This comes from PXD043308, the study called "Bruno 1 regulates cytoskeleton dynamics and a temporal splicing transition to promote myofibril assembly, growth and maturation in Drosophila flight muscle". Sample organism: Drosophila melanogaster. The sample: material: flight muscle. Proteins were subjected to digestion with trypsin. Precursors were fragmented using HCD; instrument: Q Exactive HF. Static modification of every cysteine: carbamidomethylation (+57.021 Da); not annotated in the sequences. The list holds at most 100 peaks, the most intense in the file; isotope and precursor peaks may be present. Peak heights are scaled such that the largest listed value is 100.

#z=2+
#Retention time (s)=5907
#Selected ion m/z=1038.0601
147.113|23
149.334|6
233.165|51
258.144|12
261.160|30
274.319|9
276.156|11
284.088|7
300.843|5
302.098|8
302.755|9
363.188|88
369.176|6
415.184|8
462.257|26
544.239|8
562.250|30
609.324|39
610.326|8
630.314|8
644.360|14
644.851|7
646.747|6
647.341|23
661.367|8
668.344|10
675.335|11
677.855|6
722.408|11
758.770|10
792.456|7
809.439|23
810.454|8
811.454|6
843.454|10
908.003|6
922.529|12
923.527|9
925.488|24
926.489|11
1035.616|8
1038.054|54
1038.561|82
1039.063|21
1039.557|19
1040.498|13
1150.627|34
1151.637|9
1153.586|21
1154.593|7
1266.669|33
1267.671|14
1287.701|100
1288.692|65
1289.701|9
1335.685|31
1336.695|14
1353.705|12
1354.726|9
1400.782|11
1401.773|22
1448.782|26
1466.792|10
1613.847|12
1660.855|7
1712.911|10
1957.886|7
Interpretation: FLEGDLIHDLLSIFVSEK
Match probability: 99%
Modifications: none | Chemical formula: C97H151N21O29 | Precursor mass error: +3.4 ppm | Cleavages seen: 15 of 17 | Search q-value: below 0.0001 | Taxon: Drosophila melanogaster
Assignments: 147.113 is y1; 233.165 is a2; 258.144 is y2-H2O; 261.160 is b2; 276.156 is y2; 284.088 is internal-EGD-H2O; 302.098 is internal-EGD; 363.188 is y3; 415.184 is internal-LEGD; 462.257 is y4; 544.239 is b5-H2O; 562.250 is b5; 609.324 is y5; 610.326 is y5+i; 644.360 is y11^2; 647.341 is a6; 668.344 is b12-H2O^2; 675.335 is b6; 722.408 is y6; 809.439 is y7; 843.454 is y15^2; 922.529 is y8; 923.527 is y8+i; 925.488 is b8; 926.489 is b8+i; 1035.616 is y9; 1038.054 is precursor^2; 1038.561 is precursor^2+i; 1039.063 is precursor^2+2i; 1039.557 is precursor^2+3i; 1040.498 is b9; 1150.627 is y10; 1151.637 is y10+i; 1153.586 is b10; 1154.593 is b10+i; 1266.669 is b11; 1267.671 is b11+i; 1287.701 is y11; 1335.685 is b12-H2O; 1336.695 is b12-H2O+i; 1353.705 is b12; 1400.782 is y12; 1448.782 is b13-H2O; 1466.792 is b13; 1613.847 is b14; 1712.911 is b15